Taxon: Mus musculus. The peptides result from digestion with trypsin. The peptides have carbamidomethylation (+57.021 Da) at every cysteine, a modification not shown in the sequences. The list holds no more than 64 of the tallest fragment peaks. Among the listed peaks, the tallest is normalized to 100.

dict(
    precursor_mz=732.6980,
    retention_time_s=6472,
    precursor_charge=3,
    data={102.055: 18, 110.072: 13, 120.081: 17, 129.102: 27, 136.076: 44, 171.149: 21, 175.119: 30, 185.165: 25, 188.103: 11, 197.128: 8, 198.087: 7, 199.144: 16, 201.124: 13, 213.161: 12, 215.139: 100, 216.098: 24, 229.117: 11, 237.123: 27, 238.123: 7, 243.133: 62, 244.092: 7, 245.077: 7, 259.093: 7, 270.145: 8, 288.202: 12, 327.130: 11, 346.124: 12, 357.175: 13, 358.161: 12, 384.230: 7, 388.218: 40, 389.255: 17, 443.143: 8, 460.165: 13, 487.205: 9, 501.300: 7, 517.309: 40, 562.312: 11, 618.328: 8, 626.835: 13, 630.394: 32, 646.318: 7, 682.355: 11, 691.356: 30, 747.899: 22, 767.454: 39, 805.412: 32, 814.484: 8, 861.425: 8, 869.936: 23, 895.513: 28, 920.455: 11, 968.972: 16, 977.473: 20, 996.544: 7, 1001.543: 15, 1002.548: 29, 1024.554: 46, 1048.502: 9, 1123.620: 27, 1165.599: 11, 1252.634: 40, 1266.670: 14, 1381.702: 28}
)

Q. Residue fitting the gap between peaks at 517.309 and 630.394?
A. Observed difference: 113.085. Matching residue: leucine or isoleucine (L/I). Residue mass: 113.084.

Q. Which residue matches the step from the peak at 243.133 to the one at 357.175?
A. The gap comes to 114.042. The residue that fits is asparagine (N), residue mass 114.043.

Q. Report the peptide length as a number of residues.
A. 18 residues in total.

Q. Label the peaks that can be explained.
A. 215.139 [a2]; 243.133 [b2]; 1024.554 [y8]; 517.309 [y4]; 767.454 [y6]; 805.412 [y13^2+]; 630.394 [y5]; 691.356 [y11^2+]; 175.119 [y1]; 895.513 [y7]; 1381.702 [y11]; 1123.620 [y9]; 216.098 [int. NT]; 869.936 [y14^2+]; 747.899 [y12^2+]; 977.473 [y16^2+]; 102.055 [E immonium]; 389.255 [y3]; 968.972 [y16-NH3^2+]; 110.072 [H immonium]; 626.835 [y10^2+]; 201.124 [int. DI-CO]; 460.165 [int. NTED]; 357.175 [b3]; 346.124 [int. TED]; 358.161 [int. EDI]; 288.202 [y2]; 229.117 [int. DI]; 682.355 [y11-H2O^2+]; 920.455 [y15^2+]; 562.312 [y9^2+]; 188.103 [int. NT-CO]; 487.205 [int. EDIE]; 618.328 [y10-NH3^2+]; 861.425 [y14-NH3^2+]; 244.092 [int. EN]; 245.077 [int. ED]; 198.087 [int. NT-H2O]; 259.093 [int. EE]; 384.230 [y6^2+]

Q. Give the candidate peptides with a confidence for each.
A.
1) LENTEDIEEVEQHIQTIR [0.99]

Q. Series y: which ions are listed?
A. y1, y2, y3, y4, y5, y6, y7, y8, y9, y10, y11, y12, y13, y14, y15 and y16.

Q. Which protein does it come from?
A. Lysosomal cobalamin transport escort protein LMBD1 (Lmbrd1, Q8K0B2), residues 232 to 249.